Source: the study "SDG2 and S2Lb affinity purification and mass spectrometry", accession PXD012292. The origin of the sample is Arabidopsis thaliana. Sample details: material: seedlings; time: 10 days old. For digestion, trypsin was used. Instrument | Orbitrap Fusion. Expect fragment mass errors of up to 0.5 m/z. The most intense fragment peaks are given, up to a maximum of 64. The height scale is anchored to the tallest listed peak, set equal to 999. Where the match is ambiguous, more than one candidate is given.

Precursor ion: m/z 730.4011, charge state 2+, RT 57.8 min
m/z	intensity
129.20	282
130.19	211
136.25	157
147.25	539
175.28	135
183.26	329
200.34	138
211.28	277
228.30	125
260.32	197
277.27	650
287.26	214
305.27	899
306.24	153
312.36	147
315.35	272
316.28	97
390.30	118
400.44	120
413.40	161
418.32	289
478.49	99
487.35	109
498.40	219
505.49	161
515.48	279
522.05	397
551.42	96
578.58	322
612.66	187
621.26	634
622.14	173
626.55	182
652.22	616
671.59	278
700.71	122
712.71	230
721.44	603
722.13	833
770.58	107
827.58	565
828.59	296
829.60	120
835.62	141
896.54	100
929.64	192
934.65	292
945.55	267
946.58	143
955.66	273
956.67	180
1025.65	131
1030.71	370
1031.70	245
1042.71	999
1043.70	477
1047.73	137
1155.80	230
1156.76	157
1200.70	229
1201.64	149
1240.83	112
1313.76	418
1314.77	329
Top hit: [Acetyl]-DFLSQGVRPSALK, likely
Peak identities:
y1 +K: 147.25
y2 +L: 260.32
y5 +PSA: 515.48
y6 +R: 671.59
y7 +V: 770.58
y8 +G: 827.58
y9 +Q: 955.66
y9++: 478.49
y10 +S: 1042.71
y11 +L: 1155.80
y11++: 578.58
y12++ +F: 652.22
b2 +[Acetyl]-DF: 305.27
b4 +LS: 505.49
b8: 945.55
b11 +PSA: 1200.70
b12 +L: 1313.76
y1-H2O: 129.20
y5-NH3: 498.40
b2-H2O: 287.26
b4-H2O: 487.35
a2: 277.27
a3: 390.30
y4-H2O or b3-H2O: 400.44
b3 or y4: 418.32
y10++ or b9++: 522.05
b9-NH3 or y10-NH3: 1025.65
parent-H2O++: 721.44
y8 isotope: 828.59
b8 isotope: 946.58
y9 isotope: 956.67
y10 isotope: 1043.70
y11 isotope: 1156.76
b11 isotope: 1201.64
b12 isotope: 1314.77